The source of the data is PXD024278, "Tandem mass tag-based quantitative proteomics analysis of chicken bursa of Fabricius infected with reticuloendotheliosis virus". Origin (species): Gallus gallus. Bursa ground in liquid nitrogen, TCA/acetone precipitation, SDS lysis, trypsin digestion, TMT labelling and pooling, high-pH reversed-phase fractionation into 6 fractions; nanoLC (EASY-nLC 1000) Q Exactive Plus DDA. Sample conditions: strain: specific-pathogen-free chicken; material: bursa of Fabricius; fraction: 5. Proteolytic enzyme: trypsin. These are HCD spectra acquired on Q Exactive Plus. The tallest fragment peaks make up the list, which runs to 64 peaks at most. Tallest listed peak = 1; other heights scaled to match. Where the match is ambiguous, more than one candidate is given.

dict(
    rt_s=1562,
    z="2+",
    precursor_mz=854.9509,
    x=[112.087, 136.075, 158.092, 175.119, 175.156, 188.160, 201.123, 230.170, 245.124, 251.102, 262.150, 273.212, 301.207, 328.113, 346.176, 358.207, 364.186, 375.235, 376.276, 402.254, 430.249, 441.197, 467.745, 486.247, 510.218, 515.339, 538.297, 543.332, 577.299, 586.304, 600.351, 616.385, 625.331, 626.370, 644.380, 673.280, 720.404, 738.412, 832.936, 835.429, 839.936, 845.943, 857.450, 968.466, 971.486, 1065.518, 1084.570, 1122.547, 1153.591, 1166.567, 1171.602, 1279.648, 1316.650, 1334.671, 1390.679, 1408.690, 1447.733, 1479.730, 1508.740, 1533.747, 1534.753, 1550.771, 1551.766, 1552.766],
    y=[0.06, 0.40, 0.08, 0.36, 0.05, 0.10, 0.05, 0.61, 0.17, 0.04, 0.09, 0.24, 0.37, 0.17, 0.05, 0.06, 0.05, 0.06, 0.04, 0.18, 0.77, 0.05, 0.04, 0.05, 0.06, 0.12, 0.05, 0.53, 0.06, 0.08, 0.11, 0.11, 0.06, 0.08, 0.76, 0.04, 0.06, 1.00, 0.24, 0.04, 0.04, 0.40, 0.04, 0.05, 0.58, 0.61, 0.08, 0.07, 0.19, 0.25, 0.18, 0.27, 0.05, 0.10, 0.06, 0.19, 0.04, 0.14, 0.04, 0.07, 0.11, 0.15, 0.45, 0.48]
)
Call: [TMT6plex]-AELTPDDLSYISR
Confidence in the match: confident
Alternatives: none in contention
Modified residues: a TMT 6/10/11-plex tag on the N-terminus; Elemental formula: C72[13C]4H122N17[15N]O26; Matched intensity: 80%; Cleavages seen: 11 of 12; Protein's organism: Gallus gallus
Fragment assignments:
* 175.119 = y1
* 262.150 = y2
* 375.235 = y3
* 538.297 = y4
* 625.331 = y5
* 738.412 = y6
* 968.466 = y8
* 1065.518 = y9
* 1166.567 = y10
* 1279.648 = y11
* 1408.690 = y12
* 301.207 = b1
* 430.249 = b2
* 543.332 = b3
* 644.380 = b4
* 971.486 = b7
* 1084.570 = b8
* 1171.602 = b9
* 1334.671 = b10
* 158.092 = y1-NH3
* 245.124 = y2-NH3
* 358.207 = y3-NH3
* 720.404 = y6-H2O
* 835.429 = y7-H2O
* 1390.679 = y12-H2O
* 626.370 = b4-H2O
* 1153.591 = b9-H2O
* 1316.650 = b10-H2O
* 273.212 = a1
* 402.254 = a2
* 515.339 = a3
* 616.385 = a4
* 845.943 = precursor-H2O++
* 201.123 = int. LS
* 251.102 = int. SY
* 328.113 = int. PDD
* 346.176 = int. LSY-H2O
* 364.186 = int. LSY
* 441.197 = int. PDDL
* 112.087 = imm R-NH3
* 136.075 = imm Y
* 230.170 = tag ion